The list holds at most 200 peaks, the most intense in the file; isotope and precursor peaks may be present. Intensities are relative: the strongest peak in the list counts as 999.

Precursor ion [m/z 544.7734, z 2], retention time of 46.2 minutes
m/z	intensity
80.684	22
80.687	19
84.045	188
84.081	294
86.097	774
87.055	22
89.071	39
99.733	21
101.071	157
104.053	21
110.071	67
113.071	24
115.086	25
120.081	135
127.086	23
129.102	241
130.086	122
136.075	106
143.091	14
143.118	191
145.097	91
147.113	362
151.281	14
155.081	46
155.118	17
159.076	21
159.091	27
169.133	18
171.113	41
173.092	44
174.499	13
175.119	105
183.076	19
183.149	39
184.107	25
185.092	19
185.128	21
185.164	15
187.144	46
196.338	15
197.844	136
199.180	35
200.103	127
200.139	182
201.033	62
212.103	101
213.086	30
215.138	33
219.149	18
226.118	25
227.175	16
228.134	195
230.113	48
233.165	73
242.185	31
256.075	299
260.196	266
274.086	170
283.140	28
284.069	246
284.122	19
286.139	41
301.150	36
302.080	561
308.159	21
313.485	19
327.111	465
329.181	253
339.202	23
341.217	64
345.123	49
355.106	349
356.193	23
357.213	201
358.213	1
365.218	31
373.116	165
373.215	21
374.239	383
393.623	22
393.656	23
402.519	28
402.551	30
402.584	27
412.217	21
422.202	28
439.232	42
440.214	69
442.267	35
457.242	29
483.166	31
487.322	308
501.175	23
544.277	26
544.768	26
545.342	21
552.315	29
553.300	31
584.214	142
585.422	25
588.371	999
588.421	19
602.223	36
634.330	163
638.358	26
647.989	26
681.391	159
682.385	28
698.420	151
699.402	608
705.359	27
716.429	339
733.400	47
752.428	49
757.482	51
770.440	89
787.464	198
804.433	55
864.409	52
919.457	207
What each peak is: 147.113 y1 | 260.196 y2 | 374.239 y3 | 487.322 y4 | 588.371 y5 | 716.429 y6 | 787.464 y7 | 201.033 b2 | 302.080 b3 | 373.116 b4 | 501.175 b5 | 602.223 b6 | 129.102 y1-H2O | 130.086 y1-NH3 | 242.185 y2-H2O | 357.213 y3-NH3 | 698.420 y6-H2O | 699.402 y6-NH3 | 770.440 y7-NH3 | 284.069 b3-H2O | 355.106 b4-H2O | 483.166 b5-H2O | 584.214 b6-H2O | 274.086 a3 | 345.123 a4 | 544.768 prec^2 | 145.097 TA-CO internal | 155.081 TA-H2O internal | 159.076 GT internal | 173.092 TA internal | 187.144 TI-CO internal | 200.103 AQ internal | 200.139 IN-CO internal | 212.103 QT-H2O internal | 215.138 TI internal | 228.134 IN internal | 230.113 QT internal | 283.140 TAQ-H2O internal | 301.150 TAQ internal | 329.181 TIN internal | 341.217 INL internal | 442.267 TINL internal | 457.242 QTIN internal | 84.045 imm. Q-NH3 | 84.081 imm. K-NH3 | 86.097 imm. L/I | 87.055 imm. N | 101.071 imm. Q | 358.213 y3-NH3 iso1
Hits:
1. C(+39.99)GTAQTINLK: likely, 75%
2. none of these: long shot, 25%
Observed mass: 1087.532 Da

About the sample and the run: Species sampled: Schistosoma mansoni. Sample conditions: material: esophageal fragment of adult worm; time: adult, 45 days after mouse infection. Digestion of the proteins employed trypsin. The mass spectrometer used for acquisition was Q Exactive HF.